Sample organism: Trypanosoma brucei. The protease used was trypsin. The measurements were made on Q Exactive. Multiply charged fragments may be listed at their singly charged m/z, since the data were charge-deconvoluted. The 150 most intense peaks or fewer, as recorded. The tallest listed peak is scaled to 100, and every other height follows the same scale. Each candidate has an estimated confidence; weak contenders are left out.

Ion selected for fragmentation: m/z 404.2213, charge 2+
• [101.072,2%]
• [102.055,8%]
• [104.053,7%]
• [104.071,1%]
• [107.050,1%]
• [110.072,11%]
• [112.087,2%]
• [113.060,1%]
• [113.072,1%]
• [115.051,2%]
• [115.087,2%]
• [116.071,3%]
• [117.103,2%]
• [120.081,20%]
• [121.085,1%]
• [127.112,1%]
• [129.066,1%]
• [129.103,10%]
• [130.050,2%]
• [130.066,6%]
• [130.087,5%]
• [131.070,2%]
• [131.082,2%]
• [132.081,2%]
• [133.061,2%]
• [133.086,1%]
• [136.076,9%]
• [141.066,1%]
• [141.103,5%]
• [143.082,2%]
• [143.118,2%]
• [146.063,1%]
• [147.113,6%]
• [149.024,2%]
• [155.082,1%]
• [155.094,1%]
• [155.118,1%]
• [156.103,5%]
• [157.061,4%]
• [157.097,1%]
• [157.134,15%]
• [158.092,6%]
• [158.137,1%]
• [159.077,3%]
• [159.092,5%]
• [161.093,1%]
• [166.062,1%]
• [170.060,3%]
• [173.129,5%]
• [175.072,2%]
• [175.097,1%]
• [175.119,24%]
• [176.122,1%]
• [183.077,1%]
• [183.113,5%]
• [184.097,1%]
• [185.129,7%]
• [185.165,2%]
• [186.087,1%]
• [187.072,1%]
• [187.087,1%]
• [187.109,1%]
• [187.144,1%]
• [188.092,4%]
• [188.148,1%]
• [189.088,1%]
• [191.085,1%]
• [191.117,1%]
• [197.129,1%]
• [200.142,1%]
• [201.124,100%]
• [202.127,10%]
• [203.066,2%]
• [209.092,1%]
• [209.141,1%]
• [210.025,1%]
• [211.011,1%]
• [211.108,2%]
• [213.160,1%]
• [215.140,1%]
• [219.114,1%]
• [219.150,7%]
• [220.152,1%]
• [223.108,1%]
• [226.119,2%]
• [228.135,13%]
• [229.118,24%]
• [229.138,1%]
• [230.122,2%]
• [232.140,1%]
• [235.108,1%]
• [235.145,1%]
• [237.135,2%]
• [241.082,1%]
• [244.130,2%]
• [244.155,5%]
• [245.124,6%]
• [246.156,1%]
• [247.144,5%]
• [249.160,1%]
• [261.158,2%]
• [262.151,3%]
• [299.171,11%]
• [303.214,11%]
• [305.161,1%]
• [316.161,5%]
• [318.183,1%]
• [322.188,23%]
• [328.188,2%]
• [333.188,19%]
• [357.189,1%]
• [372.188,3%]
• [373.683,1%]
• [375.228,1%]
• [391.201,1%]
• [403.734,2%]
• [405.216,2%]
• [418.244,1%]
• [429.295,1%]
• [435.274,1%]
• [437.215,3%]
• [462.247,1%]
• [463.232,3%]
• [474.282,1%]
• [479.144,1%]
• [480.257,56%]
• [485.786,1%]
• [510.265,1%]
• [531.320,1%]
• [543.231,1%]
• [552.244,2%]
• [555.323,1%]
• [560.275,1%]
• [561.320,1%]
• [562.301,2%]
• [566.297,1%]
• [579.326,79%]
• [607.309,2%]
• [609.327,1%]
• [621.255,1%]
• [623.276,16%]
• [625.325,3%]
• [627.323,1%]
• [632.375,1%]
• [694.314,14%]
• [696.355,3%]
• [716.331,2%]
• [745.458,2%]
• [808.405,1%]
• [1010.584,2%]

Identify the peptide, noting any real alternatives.
1. DIVFASR, 99%

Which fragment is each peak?
Imm-R-NH3 112.09, Imm-F 120.08, Imm-F iso1 121.09, internal-AS-CO 131.08, internal-AS-H2O 141.07, y1-NH3 158.09, internal-AS 159.08, y1 175.12, y1 iso1 176.12, internal-IV-CO 185.17, internal-FA-CO 191.12, a2 201.12, a2 iso1 202.13, b2-H2O 211.11, internal-IV 213.16, internal-FA 219.11, internal-VF-CO 219.15, internal-VF-CO iso1 220.15, b2 229.12, b2 iso1 230.12, y2-NH3 245.12, internal-VF 247.14, y2 262.15, y3-NH3 316.16, internal-VFA 318.18, b3 328.19, y3 333.19, internal-VFAS 405.22, y4-H2O 462.25, y4-NH3 463.23, y4 480.26, y5-H2O 561.32, y5-NH3 562.30, y5 579.33

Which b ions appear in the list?
b2 and b3.

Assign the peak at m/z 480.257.
The peak at m/z 480.257 comes from y4, that is, the last 4 residues (FASR), charge 1+.